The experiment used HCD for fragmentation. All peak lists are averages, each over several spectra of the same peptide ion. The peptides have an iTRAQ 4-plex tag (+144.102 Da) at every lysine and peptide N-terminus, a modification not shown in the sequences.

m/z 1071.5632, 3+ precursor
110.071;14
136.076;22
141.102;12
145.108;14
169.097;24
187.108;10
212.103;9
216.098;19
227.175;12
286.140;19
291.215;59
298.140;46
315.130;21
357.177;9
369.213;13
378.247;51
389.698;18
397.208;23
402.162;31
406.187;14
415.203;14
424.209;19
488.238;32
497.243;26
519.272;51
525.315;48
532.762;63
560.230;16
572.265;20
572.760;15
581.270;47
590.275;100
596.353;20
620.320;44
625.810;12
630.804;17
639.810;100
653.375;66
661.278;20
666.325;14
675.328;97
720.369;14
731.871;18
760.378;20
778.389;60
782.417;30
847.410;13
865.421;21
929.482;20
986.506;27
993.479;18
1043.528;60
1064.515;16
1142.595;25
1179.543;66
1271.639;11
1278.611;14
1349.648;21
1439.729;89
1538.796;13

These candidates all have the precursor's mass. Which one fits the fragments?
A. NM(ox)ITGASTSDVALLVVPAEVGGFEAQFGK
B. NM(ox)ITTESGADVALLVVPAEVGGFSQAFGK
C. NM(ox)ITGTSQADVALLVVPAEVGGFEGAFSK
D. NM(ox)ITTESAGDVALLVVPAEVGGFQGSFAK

NM(ox)ITGTSQADVALLVVPAEVGGFEGAFSK, option C.

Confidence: 99%
Peak assignments:
141.102,int. PA-CO
145.108,whole tag
169.097,int. PA
216.098,int. SQ
227.175,int. LL
286.140,int. ADV
291.215,y1
298.140,int. PAE
315.130,int. QAD
357.177,int. ADVA
378.247,y2
397.208,int. VPAE
402.162,int. SQAD
406.187,b2
519.272,b3
525.315,y3
596.353,y4
620.320,b4
653.375,y5
720.369,y13^2+
760.378,b6-H2O
778.389,b6
782.417,y6
847.410,b7-H2O
865.421,b7
929.482,y7
986.506,y8
993.479,b8
1043.528,y9
1064.515,b9
1142.595,y10
1179.543,b10
1271.639,y11
1278.611,b11
1349.648,b12
1439.729,y13
1538.796,y14